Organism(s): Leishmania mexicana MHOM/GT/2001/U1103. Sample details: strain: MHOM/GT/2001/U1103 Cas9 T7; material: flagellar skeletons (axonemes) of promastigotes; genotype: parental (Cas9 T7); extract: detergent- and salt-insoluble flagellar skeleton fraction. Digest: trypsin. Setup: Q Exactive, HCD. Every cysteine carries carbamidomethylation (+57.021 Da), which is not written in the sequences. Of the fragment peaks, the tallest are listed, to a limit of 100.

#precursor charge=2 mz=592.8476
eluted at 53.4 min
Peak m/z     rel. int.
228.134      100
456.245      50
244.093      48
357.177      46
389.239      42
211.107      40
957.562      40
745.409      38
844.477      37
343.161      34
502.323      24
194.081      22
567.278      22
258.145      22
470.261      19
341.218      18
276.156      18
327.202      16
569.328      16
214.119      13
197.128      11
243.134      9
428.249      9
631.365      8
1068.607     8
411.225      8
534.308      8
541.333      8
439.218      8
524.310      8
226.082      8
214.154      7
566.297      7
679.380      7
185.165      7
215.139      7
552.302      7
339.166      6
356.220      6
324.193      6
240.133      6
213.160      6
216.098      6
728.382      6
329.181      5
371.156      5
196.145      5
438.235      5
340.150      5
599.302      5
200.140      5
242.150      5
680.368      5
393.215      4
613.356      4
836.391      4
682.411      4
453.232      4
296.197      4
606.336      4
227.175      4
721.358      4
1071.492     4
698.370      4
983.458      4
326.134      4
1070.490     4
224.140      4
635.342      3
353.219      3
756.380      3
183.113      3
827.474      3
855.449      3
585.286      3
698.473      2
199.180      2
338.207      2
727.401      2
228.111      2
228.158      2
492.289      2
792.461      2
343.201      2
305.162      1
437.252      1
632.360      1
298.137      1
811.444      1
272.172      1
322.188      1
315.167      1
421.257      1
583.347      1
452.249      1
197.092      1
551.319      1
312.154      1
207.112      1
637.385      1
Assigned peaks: 185.17 (internal LV-CO), 199.18 (internal IL-CO), 200.14 (a_2), 211.11 (b_2-NH3), 213.16 (internal LV), 214.12 (internal VN), 214.15 (internal QL-CO), 215.14 (internal EI-CO), 216.10 (internal NE-CO), 226.08 (internal NE-H2O), 227.18 (internal IL), 228.13 (b_2), 242.15 (internal QL), 243.13 (internal EI), 244.09 (internal NE), 258.15 (y_2-H2O), 276.16 (y_2), 324.19 (b_3-NH3), 327.20 (internal LVN), 338.21 (internal EIL-H2O), 339.17 (internal NEI-H2O), 341.22 (b_3), 343.16 (internal VNE), 356.22 (internal EIL), 357.18 (internal NEI), 389.24 (y_3), 456.25 (internal LVNE), 470.26 (internal NEIL), 502.32 (y_4), 534.31 (y_9-H2O++), 613.36 (y_5-H2O), 631.37 (y_5), 727.40 (y_6-H2O), 728.38 (y_6-NH3), 745.41 (y_6), 844.48 (y_7), 957.56 (y_8)
Matches:
#1 VQLVNEILEK, probability 99%
Modifications: none
Calculated mass: 1183.6812 Da
Error: -0.5 ppm
Share of listed intensity explained: 71%
Bonds covered: 7 of 9
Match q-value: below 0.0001
Source protein: Paraflagellar rod component (LMXM_09_1320, E9AMY4)
Position in protein: 316-325
Taxon: Leishmania mexicana
Neutral mass: 1183.681 Da
Order not fixed by the main ion series: V1-Q2, E9-K10
Looks chimeric with: LSFDDNAVFR (2+, m/z 592.29): 322.19 (y_2), 421.26 (y_3), 492.29 (y_4), 606.34 (y_5), 721.36 (y_6), 836.39 (y_7), 983.46 (y_8), 1070.49 (y_9)